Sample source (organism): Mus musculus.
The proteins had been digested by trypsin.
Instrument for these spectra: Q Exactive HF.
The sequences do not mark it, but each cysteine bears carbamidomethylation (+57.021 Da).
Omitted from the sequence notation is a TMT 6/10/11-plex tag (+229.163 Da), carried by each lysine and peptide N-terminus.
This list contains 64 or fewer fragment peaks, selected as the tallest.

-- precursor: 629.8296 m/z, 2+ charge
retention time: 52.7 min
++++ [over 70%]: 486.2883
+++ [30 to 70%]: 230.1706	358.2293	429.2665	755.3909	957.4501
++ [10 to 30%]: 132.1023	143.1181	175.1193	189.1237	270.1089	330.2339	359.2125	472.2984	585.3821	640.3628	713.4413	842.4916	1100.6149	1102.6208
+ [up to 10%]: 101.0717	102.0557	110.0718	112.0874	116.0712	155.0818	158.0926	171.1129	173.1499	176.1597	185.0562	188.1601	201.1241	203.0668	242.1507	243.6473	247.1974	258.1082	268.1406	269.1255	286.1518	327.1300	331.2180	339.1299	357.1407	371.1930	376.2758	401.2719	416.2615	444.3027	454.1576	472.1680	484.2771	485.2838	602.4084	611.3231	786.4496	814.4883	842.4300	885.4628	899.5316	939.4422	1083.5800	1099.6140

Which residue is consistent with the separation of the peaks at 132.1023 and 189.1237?
The gap equals 57.0214 and corresponds to glycine (G), which has a residue mass of 57.0215.

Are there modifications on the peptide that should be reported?
None.

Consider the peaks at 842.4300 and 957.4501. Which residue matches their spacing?
Measured gap 115.0201 versus residue mass 115.0269: a match to aspartate (D).

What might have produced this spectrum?
- QAGPGDSDLGL | 0.99

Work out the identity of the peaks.
486.2883,b3
957.4501,b8
358.2293,b1
230.1706,tag ion
429.2665,b2
755.3909,b6
270.1089,internal PGD
132.1023,y1
640.3628,b5
330.2339,a1
189.1237,y2
401.2719,a2
101.0717,immonium Q
472.1680,internal PGDSD
939.4422,b8-H2O
327.1300,internal GPGD
155.0818,internal GP
203.0668,internal DS
171.1129,y2-H2O
185.0562,internal DS-H2O
357.1407,internal PGDS
842.4300,b7
Probable second peptide in the scan: EILQEIQR (2+, m/z 629.37): y1 175.1193, y3 416.2615, b2 472.2984, b3 585.3821, b4 713.4413, y6 786.4496, y7 899.5316